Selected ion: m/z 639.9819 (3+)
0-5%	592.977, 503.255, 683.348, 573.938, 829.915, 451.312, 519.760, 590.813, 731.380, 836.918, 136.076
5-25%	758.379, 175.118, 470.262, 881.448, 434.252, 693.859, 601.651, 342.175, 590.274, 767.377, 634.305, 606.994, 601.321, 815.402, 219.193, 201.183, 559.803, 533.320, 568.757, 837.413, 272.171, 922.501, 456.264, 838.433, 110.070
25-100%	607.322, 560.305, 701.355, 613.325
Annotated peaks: 175.12 -> y1 | 503.26 -> y5 | 701.36 -> y7 | 434.25 -> b1 | 533.32 -> b2 | 470.26 -> b5^2+ | 342.18 -> y3-NH3 | 683.35 -> y7-H2O | 881.45 -> y9-H3PO4 | 693.86 -> y13-H3PO4^2+ | 560.31 -> b7-H3PO4^2+ | 731.38 -> b11-H3PO4^2+ | 607.32 -> precursor-H3PO4^3+ | 634.31 -> precursor-NH3^3+ | 136.08 -> immonium Y
Best candidate: (itraq8)-EVSYRPT(ph)PTGSPSR - 99%
Chemical formula: C72[13C]7H129N23[15N]O29P; Precursor error: -3.2 ppm; Matched intensity: 65%; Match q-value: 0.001; Source protein: Exocyst complex subunit EXOC6/Sec15 C-terminal domain-containing protein (PHATRDRAFT_42858, B7FPT6); Species: Phaeodactylum tricornutum; Measured neutral mass: 1916.924 Da; Residues whose order the peaks leave open: S3-R5, P6-T7, P8-T9, G10-S13

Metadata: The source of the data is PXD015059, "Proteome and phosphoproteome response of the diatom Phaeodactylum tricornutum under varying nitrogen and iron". The specimen is from Phaeodactylum tricornutum. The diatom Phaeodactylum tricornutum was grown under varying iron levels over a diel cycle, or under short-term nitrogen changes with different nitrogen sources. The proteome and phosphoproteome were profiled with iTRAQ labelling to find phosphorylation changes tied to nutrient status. Experimental condition: material: cells. Protease used: trypsin. What were the spectra measured on? LTQ Orbitrap Velos.